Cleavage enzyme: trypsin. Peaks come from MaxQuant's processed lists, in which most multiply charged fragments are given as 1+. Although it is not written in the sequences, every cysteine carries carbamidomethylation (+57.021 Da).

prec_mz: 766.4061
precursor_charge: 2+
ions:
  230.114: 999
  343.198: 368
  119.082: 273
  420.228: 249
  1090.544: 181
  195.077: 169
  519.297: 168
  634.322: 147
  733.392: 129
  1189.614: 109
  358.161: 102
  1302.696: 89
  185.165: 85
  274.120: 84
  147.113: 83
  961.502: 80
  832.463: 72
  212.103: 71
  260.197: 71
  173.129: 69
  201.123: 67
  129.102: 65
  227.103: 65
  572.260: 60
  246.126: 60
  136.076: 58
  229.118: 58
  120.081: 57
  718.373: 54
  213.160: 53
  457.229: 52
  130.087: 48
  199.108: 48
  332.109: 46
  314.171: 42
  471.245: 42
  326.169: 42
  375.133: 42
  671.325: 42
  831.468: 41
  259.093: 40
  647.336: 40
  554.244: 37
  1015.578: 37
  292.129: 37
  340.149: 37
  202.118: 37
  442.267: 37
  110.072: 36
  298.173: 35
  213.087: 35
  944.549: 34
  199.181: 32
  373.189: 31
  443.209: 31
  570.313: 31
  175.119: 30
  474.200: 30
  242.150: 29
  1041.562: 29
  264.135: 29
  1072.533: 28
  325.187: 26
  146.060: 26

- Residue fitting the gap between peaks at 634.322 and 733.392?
  The residue mass of valine (V) is 99.068, which matches the gap of 99.070.

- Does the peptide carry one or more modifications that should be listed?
  No, none.

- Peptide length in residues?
  Residue count: 13.

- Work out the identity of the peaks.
  147.113 → y1
260.197 → y2
420.228 → y3
519.297 → y4
634.322 → y5
733.392 → y6
832.463 → y7
961.502 → y8
1090.544 → y9
1189.614 → y10
1302.696 → y11
230.114 → b2
343.198 → b3
442.267 → b4
129.102 → y1-18
130.087 → y1-17
1072.533 → y9-18
212.103 → b2-18
213.087 → b2-17
325.187 → b3-18
326.169 → b3-17
202.118 → a2
185.165 → LV-28 internal
201.123 → VE-28 internal
213.160 → LV internal
229.118 → VE internal
242.150 → QL internal
246.126 → CI-28 internal
259.093 → EE internal
274.120 → CI internal
314.171 → VVD internal
340.149 → VEE-18 internal
358.161 → VEE internal
373.189 → VCI internal
375.133 → DVC internal
457.229 → VEEV internal
471.245 → LVEE internal
474.200 → VDVC internal

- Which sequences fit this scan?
  TQLVEEVVDVCIK
Confidence: very high

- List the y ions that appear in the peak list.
  y1, y2, y3, y4, y5, y6, y7, y8, y9, y10 and y11.

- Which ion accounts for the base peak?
  The peak at m/z 230.114 is assigned to b2, which represents the first 2 residues (TQ), charge 1+.

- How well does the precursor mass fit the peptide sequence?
  The calculated m/z is 766.4054, so the error is +0.8 ppm.

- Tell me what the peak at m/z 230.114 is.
  mz=230.114; ion=b2; description=the first 2 residues (TQ), charge 1+